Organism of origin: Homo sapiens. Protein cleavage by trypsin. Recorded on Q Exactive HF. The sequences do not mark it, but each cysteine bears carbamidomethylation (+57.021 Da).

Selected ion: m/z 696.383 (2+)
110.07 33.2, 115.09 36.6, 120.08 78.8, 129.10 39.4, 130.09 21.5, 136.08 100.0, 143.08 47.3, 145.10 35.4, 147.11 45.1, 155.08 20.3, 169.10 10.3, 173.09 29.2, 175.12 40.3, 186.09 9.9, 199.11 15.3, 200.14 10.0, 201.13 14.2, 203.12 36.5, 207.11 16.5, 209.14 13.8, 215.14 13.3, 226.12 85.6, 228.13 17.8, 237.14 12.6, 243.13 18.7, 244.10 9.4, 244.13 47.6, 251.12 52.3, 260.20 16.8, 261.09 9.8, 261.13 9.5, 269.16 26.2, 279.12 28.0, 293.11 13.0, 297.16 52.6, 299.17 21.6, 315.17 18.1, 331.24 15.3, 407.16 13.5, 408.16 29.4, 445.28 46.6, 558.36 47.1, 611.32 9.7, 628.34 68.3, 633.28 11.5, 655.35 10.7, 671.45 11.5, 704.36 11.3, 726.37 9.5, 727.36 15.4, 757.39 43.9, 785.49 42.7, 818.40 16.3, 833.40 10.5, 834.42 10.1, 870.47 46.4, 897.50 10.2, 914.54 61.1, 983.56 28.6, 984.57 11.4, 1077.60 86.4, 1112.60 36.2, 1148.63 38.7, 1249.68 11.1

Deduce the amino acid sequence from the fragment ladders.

The precursor is at m/z 696.383, its charge is 2+, and its neutral mass is 1390.751 Da.

y series, read from the C-terminus, beginning at water plus a proton (19.018):
y1 147.11: +128.09 = K
y2 260.20: +113.09 = L/I
y3 331.24: +71.04 = A
y4 445.28: +114.04 = N
y5 558.36: +113.08 = L/I
y6 671.45: +113.09 = L/I
y7 785.49: +114.04 = N
y8 914.54: +129.05 = E
y9 1077.60: +163.06 = Y
y10 1148.63: +71.03 = A
y11 1249.68: +101.05 = T
Mass difference, last y ion to MH+: 142.08 = a gap consistent with A + A

Here is the b series, read from the N-terminus and starting from a proton (1.007):
b2 143.08: +142.07 = a gap consistent with A + A
b3 244.13: +101.05 = T
b4 315.17: +71.04 = A
b(n) 834.42: +519.25 = a gap that this step does not resolve

Result: [gap 142.07]TAYENLLNALK, incomplete where a mass is shown. Read L as L or I.

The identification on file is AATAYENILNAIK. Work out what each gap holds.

AA weighs 142.074, for the gap of 142.07.
Total: 1390.746 Da calculated, 1390.751 Da from the precursor.

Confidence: 0.99
Fragment matches: {"115.09": "a2", "129.10": "y1-H2O", "130.09": "y1-NH3", "136.08": "immonium Y", "143.08": "b2", "145.10": "internal AT-CO", "147.11": "y1", "155.08": "internal AT-H2O", "173.09": "internal AT", "186.09": "internal NA", "200.14": "internal NI-CO", "226.12": "b3-H2O", "228.13": "internal NI", "244.10": "internal EN", "244.13": "b3", "260.20": "y2", "293.11": "internal YE", "297.16": "b4-H2O", "299.17": "internal LNA", "315.17": "b4", "331.24": "y3", "445.28": "y4", "558.36": "y5", "671.45": "y6", "785.49": "y7", "834.42": "b8", "897.50": "y8-NH3", "914.54": "y8", "1077.60": "y9", "1148.63": "y10", "1249.68": "y11"}